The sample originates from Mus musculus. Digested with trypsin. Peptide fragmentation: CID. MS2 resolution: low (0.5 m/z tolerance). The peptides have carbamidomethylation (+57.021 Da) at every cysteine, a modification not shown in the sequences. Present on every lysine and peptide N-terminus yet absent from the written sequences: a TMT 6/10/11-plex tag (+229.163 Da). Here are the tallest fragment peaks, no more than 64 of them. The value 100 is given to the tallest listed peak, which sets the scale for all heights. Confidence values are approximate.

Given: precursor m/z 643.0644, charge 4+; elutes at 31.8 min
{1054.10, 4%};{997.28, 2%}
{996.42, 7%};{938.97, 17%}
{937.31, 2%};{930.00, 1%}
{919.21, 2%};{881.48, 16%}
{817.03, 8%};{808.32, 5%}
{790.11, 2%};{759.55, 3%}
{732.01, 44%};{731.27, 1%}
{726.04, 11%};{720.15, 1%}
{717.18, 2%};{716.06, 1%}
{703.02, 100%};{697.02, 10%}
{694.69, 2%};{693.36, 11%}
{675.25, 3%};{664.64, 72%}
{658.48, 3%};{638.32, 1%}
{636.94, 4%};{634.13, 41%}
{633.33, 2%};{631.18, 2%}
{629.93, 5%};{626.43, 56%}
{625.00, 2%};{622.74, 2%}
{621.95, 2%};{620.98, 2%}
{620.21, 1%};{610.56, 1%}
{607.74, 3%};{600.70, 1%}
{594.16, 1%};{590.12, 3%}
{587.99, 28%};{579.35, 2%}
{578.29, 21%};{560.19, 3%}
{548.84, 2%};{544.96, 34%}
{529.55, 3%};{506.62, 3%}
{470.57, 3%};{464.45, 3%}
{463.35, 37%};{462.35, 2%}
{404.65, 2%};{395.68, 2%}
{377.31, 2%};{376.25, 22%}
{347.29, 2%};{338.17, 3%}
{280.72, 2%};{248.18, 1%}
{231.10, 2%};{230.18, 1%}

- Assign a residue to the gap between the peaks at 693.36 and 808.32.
  Gap: 114.96 | Match: aspartate (D) | Residue mass: 115.03

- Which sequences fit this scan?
  1) RKEEEEEEDEDDDSK (high)

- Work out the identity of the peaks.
  y1 376.25 | y1 isotope 377.31 | y5++ 404.65 | y2 463.35 | y2 isotope 464.45 | b9+++ 544.96 | y3 578.29 | y3 isotope 579.35 | b10+++ 587.99 | b11+++ 626.43 | b12+++ 664.64 | y4-H2O 675.25 | y4 693.36 | b13+++ 703.02 | b14+++ 732.01 | b8++ 759.55 | y5 808.32 | b9++ 817.03 | b10++ 881.48 | y6 937.31 | b11++ 938.97 | b12++ 996.42 | b13++ 1054.10

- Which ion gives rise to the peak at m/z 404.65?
  m/z 404.65 corresponds to y5++, i.e. the last 5 residues (DDDSK), charge 2+.

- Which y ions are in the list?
  y1, y2, y3, y4, y5 and y6.